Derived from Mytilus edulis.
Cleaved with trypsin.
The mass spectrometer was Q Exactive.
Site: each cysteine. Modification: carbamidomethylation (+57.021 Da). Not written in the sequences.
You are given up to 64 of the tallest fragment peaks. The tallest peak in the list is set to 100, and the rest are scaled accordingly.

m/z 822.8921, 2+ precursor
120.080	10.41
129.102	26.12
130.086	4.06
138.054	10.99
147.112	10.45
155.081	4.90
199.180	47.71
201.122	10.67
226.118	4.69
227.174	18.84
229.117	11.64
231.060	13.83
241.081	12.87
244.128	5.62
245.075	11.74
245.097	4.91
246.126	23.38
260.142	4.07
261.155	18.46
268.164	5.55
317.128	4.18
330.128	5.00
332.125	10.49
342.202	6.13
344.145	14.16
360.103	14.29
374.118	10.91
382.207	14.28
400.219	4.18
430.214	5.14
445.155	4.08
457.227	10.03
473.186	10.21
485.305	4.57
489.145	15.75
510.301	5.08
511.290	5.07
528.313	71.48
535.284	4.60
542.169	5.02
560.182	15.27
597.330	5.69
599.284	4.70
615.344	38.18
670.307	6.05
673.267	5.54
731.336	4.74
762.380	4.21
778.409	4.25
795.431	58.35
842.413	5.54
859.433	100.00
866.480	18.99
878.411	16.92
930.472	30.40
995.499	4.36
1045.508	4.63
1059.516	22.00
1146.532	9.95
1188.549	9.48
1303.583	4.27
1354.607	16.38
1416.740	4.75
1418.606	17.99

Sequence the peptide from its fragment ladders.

Neutral precursor mass: 1643.770 Da, from m/z 822.8921 at charge 2+.

y-ion series, C-terminus onward, starting at 19.018 (water plus a proton):
y1 147.112: +128.094 = K
y2 261.155: +114.043 = N
y(n) 528.313: +267.158 = residues left unassigned
y(n) 615.344: +87.031 = S
y(n) 762.380: +147.036 = M(+15.99)
y(n) 859.433: +97.053 = P
y(n) 930.472: +71.039 = A
y(n) 1059.516: +129.044 = E
y(n) 1188.549: +129.033 = E
y(n) 1303.583: +115.034 = D
y(n) 1418.606: +115.023 = D
Gap from the last y ion to MH+: 226.17 = a mass that would fit L/I + L/I

Here is the b series, read from the N-terminus and starting from a proton (1.007):
b2 227.174: +226.167 = a mass that would fit L/I + L/I
b3 342.202: +115.028 = D
b4 457.227: +115.025 = D

Reading, N- to C-terminus: {226.167}DDEEAPM[Oxidation]S{267.158}NK (unresolved stretches are given as masses).

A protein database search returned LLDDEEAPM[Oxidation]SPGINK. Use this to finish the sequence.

226.167 = LL (calculated 226.168)
267.158 = PGI (calculated 267.158)
Whole peptide: calculated 1643.771 Da, measured 1643.770.

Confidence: 0.99
Peak identities:
ion	m/z
y1-18	129.102
y1-17	130.086
y1	147.112
int(PG)	155.081
a2	199.180
int(LD-28)	201.122
b2	227.174
int(LD)	229.117
int(DD)	231.060
y2-17	244.128
int(DE)	245.075
int(PM[Oxidation])	245.097
y2	261.155
int(PGI)	268.164
int(EEA)	330.128
int(PM[Oxidation]S)	332.125
b3	342.202
int(LDD)	344.145
int(DDE)	360.103
int(DEE)	374.118
int(PGIN)	382.207
y8(2+)	430.214
int(DEEA)	445.155
b4	457.227
int(LDDE)	473.186
int(DDEE)	489.145
y5-17	511.290
y5	528.313
y6-18	597.330
int(PM[Oxidation]SPGI)	599.284
y6	615.344
y7	762.380
y8-64	795.431
y8-17	842.413
y8	859.433
y9	930.472
y10	1059.516
y11	1188.549
y12	1303.583
y13-64	1354.607
y13	1418.606